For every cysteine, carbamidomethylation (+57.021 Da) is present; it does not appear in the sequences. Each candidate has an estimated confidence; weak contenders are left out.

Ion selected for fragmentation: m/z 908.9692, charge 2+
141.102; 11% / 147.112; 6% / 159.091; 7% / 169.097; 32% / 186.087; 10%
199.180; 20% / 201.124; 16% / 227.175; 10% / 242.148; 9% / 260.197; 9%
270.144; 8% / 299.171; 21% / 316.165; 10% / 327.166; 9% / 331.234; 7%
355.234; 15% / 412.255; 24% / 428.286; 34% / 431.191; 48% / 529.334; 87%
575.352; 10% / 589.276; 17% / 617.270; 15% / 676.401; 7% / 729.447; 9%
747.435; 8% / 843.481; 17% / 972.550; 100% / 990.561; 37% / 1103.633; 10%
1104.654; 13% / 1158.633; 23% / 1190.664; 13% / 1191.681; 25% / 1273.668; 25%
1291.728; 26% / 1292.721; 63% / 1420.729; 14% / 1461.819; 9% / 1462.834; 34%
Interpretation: DIPAFDWPQATFPALK, 99%
Modified residues: none
Elemental formula: C88H125N19O23
Theoretical neutral mass: 1815.9196 Da
Precursor mass error: +2.4 ppm
Share of listed intensity explained: 39%
Bonds covered: 11 of 15
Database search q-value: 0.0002
Protein: 4-aminobutyrate aminotransferase (SMACR_01953, A0A8S8ZN27)
Location: 256-271
Taxon: Sordaria macrospora
Order not shown by the fragments: D1-A4, P8-Q9
What each peak is: y1 (147.112), imm(W) (159.091), a2 (201.124), y2 (260.197), int(PAF) (316.165), y3 (331.234), y4 (428.286), int(PAFD) (431.191), y5 (575.352), int(PAFDW) (617.270), y6 (676.401), y7 (747.435), y9 (972.550), y10 (1158.633), y11 (1273.668), y12 (1420.729)

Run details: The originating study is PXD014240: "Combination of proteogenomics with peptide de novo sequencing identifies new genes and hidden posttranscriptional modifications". Sample origin: Sordaria macrospora. Sample details: strain: R19027 (wild type); genotype: wild type; genome: PRJNA391581; material: mycelium; time: 7 days; medium: BMM liquid medium; method: trypsin digestion, pH 8. Protein digestion was performed with trypsin.